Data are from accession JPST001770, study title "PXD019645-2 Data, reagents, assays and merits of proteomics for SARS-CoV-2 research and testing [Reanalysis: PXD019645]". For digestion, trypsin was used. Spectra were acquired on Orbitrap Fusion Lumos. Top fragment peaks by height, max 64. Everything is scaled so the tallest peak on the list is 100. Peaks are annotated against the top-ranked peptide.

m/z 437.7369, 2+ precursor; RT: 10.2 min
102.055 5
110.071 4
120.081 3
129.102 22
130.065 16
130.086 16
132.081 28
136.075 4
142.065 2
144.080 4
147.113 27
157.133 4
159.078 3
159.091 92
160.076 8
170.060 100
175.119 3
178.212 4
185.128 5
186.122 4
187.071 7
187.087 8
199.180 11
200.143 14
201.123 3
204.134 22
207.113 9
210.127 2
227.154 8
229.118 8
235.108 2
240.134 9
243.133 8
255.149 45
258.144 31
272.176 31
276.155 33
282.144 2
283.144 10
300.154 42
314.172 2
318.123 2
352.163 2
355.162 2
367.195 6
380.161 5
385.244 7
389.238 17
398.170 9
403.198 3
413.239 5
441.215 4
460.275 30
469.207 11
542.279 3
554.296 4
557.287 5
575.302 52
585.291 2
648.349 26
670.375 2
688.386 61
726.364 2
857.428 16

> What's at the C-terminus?
It is lysine (K).

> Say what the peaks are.
147.113	y_1 +K
276.155	y_2 +E
389.238	y_3 +L
460.275	y_4 +A
575.302	y_5 +D
688.386	y_6 +L
129.102	y_1-H2O
130.086	y_1-NH3
258.144	y_2-H2O
557.287	y_5-H2O
670.375	y_6-H2O
272.176	a_2
157.133	AL-CO internal
159.078	DA-CO internal
185.128	AL internal
187.071	DA internal
201.123	LD-CO internal
229.118	LD internal
243.133	LE internal
300.154	LDA internal
314.172	ALE internal
413.239	LDAL internal
102.055	Imm-E
159.091	Imm-W

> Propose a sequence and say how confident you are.
WLDALEK, almost certain, 99%

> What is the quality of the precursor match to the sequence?
Calculated m/z: 437.7371; error: -0.4 ppm.

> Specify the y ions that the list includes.
y1, y2, y3, y4, y5 and y6.

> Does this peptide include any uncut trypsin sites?
None present.